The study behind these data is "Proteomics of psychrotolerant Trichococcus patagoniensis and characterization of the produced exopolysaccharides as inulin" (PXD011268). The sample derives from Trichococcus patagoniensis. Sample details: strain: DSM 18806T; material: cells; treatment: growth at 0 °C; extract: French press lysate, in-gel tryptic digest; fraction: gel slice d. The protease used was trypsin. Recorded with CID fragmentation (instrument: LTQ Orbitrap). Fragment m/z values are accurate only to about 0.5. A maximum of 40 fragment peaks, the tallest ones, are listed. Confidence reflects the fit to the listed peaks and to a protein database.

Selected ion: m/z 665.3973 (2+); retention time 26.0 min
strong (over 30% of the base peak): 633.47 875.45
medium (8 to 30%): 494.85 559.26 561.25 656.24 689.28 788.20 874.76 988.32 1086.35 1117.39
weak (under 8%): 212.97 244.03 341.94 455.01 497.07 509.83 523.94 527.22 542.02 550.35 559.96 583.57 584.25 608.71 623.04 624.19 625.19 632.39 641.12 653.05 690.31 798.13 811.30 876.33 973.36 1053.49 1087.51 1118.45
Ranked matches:
1) LVELSVKGM(ox)LPK | 0.99
Modified residues: oxidation on M9 | Molecular formula: C60H108N14O17S | Monoisotopic mass: 1328.7738 Da | Error: +4.7 ppm | Bond coverage: 9 of 11 | Protein's organism: Trichococcus patagoniensis | Residues the ladder does not order: G8-M9, P11-K12
Fragment annotation: 212.97 [b2]; 244.03 [y2]; 341.94 [b3]; 455.01 [b4]; 494.85 [y9++]; 542.02 [b5]; 559.26 [y10++]; 561.25 [y5]; 608.71 [y11++]; 623.04 [b6-H2O]; 641.12 [b6]; 656.24 [parent-H2O++]; 689.28 [y6]; 690.31 [y6 M+1]; 788.20 [y7]; 875.45 [y8]; 876.33 [y8 M+1]; 973.36 [b9]; 988.32 [y9]; 1086.35 [b10]; 1087.51 [b10 M+1]; 1117.39 [y10]; 1118.45 [y10 M+1]